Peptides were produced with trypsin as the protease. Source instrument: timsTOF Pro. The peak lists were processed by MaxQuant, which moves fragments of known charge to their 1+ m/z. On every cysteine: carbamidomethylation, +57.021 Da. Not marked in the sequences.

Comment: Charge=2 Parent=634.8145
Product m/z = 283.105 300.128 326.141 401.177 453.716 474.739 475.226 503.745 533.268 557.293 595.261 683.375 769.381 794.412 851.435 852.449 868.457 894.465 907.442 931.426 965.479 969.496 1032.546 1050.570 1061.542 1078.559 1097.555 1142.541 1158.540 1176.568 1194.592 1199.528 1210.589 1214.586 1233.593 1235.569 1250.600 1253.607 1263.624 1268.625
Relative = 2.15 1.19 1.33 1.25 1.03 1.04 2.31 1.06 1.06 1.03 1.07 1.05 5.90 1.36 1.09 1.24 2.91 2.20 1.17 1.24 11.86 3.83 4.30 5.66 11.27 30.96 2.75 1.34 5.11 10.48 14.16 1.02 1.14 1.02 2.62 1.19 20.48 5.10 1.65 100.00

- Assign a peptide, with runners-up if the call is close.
  1. GNQTVHK[hydroxyisobutyryl]NLDG - 0.90

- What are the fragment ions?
  1268.625  p
1078.559  b9
965.479  b8
1061.542  b9-NH3
1176.568  b10-NH3
769.381  y6
1050.570  a9
969.496  y8
868.457  y7
1097.555  y9
283.105  b3-NH3
401.177  b4
300.128  b3
851.435  b7
557.293  int(K[hydroxyisobutyryl]NLD)

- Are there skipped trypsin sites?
  Zero.

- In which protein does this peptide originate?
  Glutaminase kidney isoform, mitochondrial (Gls, D3Z7P3), residues 662 to 672.

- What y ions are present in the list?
  y6, y7, y8 and y9.

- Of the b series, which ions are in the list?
  b3, b4, b7, b8 and b9.